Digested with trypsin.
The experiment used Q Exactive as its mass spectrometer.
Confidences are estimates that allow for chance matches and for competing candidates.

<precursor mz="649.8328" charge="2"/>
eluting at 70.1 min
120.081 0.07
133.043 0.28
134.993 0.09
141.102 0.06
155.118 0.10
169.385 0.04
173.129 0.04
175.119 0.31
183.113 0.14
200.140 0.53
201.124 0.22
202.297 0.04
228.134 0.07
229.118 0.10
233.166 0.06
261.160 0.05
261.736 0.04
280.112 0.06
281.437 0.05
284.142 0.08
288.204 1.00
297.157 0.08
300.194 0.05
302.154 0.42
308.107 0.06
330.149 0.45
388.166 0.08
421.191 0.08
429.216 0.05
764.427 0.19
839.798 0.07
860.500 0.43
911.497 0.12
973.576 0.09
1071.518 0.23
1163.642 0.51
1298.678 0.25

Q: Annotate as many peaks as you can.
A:
175.119 y1 +R
288.204 y2 +I
764.427 y6
911.497 y7 +F
1071.518 y8 +C[Carbamidomethyl]
228.134 b2 +NL
388.166 b3 +C[Carbamidomethyl]
200.140 a2
421.191 internal LC[Carbamidomethyl]F
120.081 imm F
133.043 imm C(cam)

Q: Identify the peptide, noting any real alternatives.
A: NLC[Carbamidomethyl]FLFTDIR
Estimated confidence: very high